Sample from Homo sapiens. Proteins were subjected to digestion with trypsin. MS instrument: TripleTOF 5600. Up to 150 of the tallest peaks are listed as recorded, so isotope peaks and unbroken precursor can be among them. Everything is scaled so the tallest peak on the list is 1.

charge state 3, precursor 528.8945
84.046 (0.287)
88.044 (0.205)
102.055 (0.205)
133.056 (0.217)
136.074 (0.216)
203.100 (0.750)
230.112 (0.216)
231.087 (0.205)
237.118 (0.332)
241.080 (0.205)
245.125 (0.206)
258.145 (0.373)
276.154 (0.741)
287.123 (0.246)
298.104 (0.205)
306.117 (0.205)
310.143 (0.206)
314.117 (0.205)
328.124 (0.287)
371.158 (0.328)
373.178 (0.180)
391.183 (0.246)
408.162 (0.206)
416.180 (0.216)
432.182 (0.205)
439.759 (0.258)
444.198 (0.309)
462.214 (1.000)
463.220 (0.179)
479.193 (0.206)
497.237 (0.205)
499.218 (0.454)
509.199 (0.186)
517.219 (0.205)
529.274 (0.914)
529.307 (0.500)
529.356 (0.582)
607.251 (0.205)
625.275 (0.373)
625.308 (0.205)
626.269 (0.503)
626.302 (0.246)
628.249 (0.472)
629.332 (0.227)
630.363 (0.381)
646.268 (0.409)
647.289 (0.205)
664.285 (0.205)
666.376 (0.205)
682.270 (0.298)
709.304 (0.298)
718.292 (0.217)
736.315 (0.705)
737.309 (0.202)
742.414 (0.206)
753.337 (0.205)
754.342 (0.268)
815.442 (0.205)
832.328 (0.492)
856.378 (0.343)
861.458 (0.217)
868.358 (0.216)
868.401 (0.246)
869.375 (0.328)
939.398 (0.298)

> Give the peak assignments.
276.15 y(2)
391.18 y(3)
462.21 y(4)
625.28 y(5)
753.34 y(6)
868.36 y(7)
939.40 y(8)
517.22 b(5)
646.27 b(6)
832.33 b(8)
258.15 y(2)-H2O
373.18 y(3)-H2O
444.20 y(4)-H2O
736.32 y(6)-NH3
371.16 b(4)-H2O
499.22 b(5)-H2O
628.25 b(6)-H2O
203.10 a(2)
230.11 int TQ
102.06 E immonium
136.07 Y immonium
463.22 y(4) 13C

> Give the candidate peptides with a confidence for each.
1. TEGTQEADQYADEK (near certain, 99%)

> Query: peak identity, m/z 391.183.
The ion at m/z 391.183 is y(3), corresponding to the last 3 residues (DEK), charge 1+.

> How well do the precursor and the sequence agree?
Since the calculated m/z is 528.8935, the error works out to +1.9 ppm.

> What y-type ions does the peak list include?
y2, y3, y4, y5, y6, y7 and y8.

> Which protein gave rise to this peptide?
A-kinase anchor protein 12 (AKAP12, Q02952), residues 1261 to 1274.